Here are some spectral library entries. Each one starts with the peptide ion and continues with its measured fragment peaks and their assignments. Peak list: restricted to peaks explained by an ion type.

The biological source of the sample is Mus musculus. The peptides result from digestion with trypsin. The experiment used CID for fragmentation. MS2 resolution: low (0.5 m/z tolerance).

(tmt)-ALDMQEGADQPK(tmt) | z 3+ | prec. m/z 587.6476
237.26 -- 8 = y(2)²⁺; 301.36 -- 10 = b(1) or y(3)²⁺; 358.73 -- 3 = y(4)²⁺; 376.36 -- 13 = y(1); 377.37 -- 5 = y(1) M+1; 423.21 -- 11 = y(6)²⁺; 459.28 -- 7 = b(6)²⁺; 473.36 -- 100 = y(2);
474.34 -- 10 = y(2) M+1; 501.27 -- 6 = a(3); 523.36 -- 84 = b(8)²⁺; 529.20 -- 3 = b(3); 580.85 -- 5 = b(9)²⁺; 601.54 -- 10 = y(3); 635.89 -- 8 = b(10)-H2O²⁺; 644.86 -- 38 = b(10)²⁺;
660.26 -- 4 = b(4); 716.49 -- 7 = y(4); 788.39 -- 14 = b(5); 844.40 -- 11 = y(6); 917.53 -- 14 = b(6); 974.48 -- 4 = b(7); 1045.38 -- 9 = b(8); 1160.52 -- 3 = b(9)
Probability: 0.99

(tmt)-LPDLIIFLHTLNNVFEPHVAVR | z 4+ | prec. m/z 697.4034
339.70 -- 26 = y(6)²⁺; 444.18 -- 12 = y(4); 477.60 -- 8 = y(8)²⁺; 555.21 -- 7 = b(3); 581.17 -- 7 = y(5); 631.88 -- 20 = y(16)³⁺; 646.33 -- 25 = b(9)²⁺; 668.17 -- 10 = b(4);
678.26 -- 73 = y(6); 679.22 -- 20 = y(6) M+1; 748.37 -- 12 = y(13)²⁺; 807.31 -- 23 = y(7); 817.43 -- 36 = y(14)²⁺; 867.71 -- 100 = b(13)²⁺; 873.60 -- 10 = y(15)²⁺; 916.82 -- 48 = b(14)²⁺;
946.97 -- 9 = y(16)²⁺; 954.24 -- 37 = y(8); 990.60 -- 15 = b(15)²⁺; 1041.44 -- 8 = b(7); 1055.55 -- 42 = b(16)²⁺
Probability: 0.99

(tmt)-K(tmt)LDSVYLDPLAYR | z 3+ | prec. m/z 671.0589
408.20 -- 19 = b(3)²⁺; 408.93 -- 2 = y(3); 451.74 -- 3 = b(4)²⁺; 501.32 -- 5 = b(5)²⁺; 582.78 -- 7 = b(6)²⁺; 619.14 -- 47 = y(5); 620.18 -- 10 = y(5) M+1; 639.29 -- 5 = b(7)²⁺;
664.93 -- 4 = p-H2O³⁺; 696.86 -- 100 = b(8)²⁺; 1196.38 -- 4 = y(10); 1197.43 -- 2 = y(10) M+1
Probability: 0.99

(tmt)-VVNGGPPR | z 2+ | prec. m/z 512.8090
175.05 -- 5 = y(1); 301.20 -- 18 = a(1); 329.15 -- 29 = b(1); 352.10 -- 28 = y(3)-NH3; 353.03 -- 4 = y(3)-NH3 M+1; 369.25 -- 7 = y(3); 426.19 -- 5 = y(4); 428.27 -- 12 = b(2);
483.06 -- 15 = y(5); 484.08 -- 4 = y(5) M+1; 504.11 -- 100 = p-H2O²⁺; 542.17 -- 10 = b(3); 580.12 -- 4 = y(6)-NH3; 597.15 -- 27 = y(6); 599.18 -- 8 = b(4); 656.16 -- 86 = b(5);
657.08 -- 12 = b(5) M+1; 696.15 -- 56 = y(7); 697.16 -- 9 = y(7) M+1; 753.20 -- 8 = b(6); 850.23 -- 6 = b(7)
Probability: 0.99

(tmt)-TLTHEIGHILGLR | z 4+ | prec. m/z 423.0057
286.26 -- 7 = y(5)²⁺; 341.85 -- 8 = b(4)²⁺; 345.23 -- 30 = y(3); 354.89 -- 2 = y(6)²⁺; 373.62 -- 22 = b(8)³⁺; 382.36 -- 12 = y(10)³⁺; 406.31 -- 8 = b(5)²⁺; 411.52 -- 17 = b(9)³⁺;
418.65 -- 12 = p-H2O⁴⁺; 439.89 -- 11 = y(8)²⁺; 444.27 -- 3 = b(2); 448.94 -- 10 = b(10)³⁺; 458.28 -- 45 = y(4); 459.25 -- 8 = y(4) M+1; 462.89 -- 2 = b(6)²⁺; 491.23 -- 4 = b(7)²⁺;
504.42 -- 17 = y(9)²⁺; 550.98 -- 3 = b(8)-H2O²⁺; 559.87 -- 100 = b(8)²⁺; 571.28 -- 6 = y(5); 572.82 -- 7 = y(10)²⁺; 616.47 -- 14 = b(9)²⁺
Probability: 0.99